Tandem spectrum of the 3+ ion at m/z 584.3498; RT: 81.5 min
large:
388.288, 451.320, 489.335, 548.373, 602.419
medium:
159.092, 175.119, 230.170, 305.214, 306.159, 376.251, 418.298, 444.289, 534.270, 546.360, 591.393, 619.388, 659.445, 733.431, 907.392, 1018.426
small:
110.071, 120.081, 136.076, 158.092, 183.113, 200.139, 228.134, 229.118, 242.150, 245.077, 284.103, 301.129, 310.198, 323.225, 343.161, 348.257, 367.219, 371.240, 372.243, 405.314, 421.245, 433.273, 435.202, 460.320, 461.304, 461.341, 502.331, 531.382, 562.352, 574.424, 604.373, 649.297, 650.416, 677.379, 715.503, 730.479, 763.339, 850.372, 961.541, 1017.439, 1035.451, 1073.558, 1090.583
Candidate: K[+304.2071]WNLDELPK[+304.2071] - likely, 75%
Measured neutral mass: 1750.028 Da
What each peak is:
159.09  imm. W
305.21  whole tag
310.20  b2^2
343.16  int NLD
367.22  b3^2
405.31  a1
451.32  y1
548.37  y2
591.39  a2
619.39  b2
733.43  b3
961.54  b5
1073.56  b6-17
1090.58  b6

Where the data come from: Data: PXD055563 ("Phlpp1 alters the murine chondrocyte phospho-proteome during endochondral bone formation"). This sample is of Mus musculus origin. Experimental condition: material: chondrocytes; extract: total protein (unenriched); fraction: 07. Proteins were subjected to digestion with trypsin. Note that the instrument was Orbitrap Fusion Lumos.